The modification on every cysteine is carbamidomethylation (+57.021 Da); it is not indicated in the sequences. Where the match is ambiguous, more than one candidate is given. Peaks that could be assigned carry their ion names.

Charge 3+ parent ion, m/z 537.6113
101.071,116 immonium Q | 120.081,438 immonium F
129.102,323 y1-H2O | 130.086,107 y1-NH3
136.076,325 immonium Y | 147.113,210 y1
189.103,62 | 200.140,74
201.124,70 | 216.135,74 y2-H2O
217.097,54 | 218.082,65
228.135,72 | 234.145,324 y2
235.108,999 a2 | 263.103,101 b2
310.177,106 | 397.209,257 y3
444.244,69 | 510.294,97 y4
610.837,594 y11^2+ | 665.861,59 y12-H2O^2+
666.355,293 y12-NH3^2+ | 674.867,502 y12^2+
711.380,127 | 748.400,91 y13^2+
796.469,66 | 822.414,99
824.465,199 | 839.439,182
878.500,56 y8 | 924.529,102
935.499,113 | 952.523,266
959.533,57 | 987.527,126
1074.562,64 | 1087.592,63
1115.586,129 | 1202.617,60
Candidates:
  N[Deamidated]FQGERPSALIYSK (confidence 99%)
Modifications: deamidation on N1 | Precursor error: +1.3 ppm | Cleavages seen: 8 of 13 | Neutral mass: 1609.812 Da

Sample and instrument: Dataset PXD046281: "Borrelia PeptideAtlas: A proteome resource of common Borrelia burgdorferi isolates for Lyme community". The sample was obtained from Borreliella burgdorferi. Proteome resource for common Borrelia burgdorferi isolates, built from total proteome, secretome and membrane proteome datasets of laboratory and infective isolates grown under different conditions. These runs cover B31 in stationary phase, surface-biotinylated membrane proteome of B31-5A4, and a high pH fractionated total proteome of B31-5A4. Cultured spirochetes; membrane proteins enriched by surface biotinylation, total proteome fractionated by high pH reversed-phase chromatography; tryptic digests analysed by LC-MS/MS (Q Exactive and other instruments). Sample details: run type: fraction series; strain: B31-5A4; extract: total proteome, high pH reversed-phase fractionation; fraction: fraction 3.